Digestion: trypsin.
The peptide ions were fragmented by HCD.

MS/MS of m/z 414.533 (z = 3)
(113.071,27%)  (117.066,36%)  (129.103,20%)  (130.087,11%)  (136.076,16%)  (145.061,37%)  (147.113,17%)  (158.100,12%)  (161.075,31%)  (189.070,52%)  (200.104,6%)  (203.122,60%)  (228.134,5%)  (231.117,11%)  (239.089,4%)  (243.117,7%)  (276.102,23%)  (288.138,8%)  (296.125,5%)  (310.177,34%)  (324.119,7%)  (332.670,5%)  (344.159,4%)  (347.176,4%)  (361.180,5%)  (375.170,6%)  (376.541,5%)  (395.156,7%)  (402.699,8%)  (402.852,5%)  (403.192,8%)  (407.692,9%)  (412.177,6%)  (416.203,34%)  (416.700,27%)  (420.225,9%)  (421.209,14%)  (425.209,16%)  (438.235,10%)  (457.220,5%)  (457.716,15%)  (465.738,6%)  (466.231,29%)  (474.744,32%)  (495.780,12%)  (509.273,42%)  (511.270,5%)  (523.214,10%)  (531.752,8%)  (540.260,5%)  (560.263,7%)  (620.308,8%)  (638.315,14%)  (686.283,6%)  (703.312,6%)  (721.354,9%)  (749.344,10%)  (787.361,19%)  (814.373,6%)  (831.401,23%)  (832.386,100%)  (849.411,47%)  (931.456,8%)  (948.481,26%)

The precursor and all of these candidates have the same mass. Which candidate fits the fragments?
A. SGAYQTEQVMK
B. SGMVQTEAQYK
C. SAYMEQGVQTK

Option B. A count of matched b and y ions gives 2 for A, 8 for B and 1 for C.

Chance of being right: 0.99
Marked peaks: [(849.411, "y7-H2O+"), (509.273, "y4+"), (145.061, "b2+"), (117.066, "a2+"), (310.177, "y2+"), (474.744, "y8-H2O++"), (948.481, "y8-H2O+"), (276.102, "b3+"), (129.103, "y1-H2O+"), (147.113, "y1+"), (425.209, "y7-H2O++"), (136.076, "imm. Y"), (638.315, "y5+"), (421.209, "y3-NH3+"), (130.087, "y1-NH3+"), (438.235, "y3+"), (721.354, "y6-H2O+"), (420.225, "y3-H2O+"), (620.308, "y5-H2O+"), (288.138, "int. GMV"), (375.170, "b4+"), (540.260, "y9-H2O++"), (361.180, "y6-H2O++"), (347.176, "a4+")]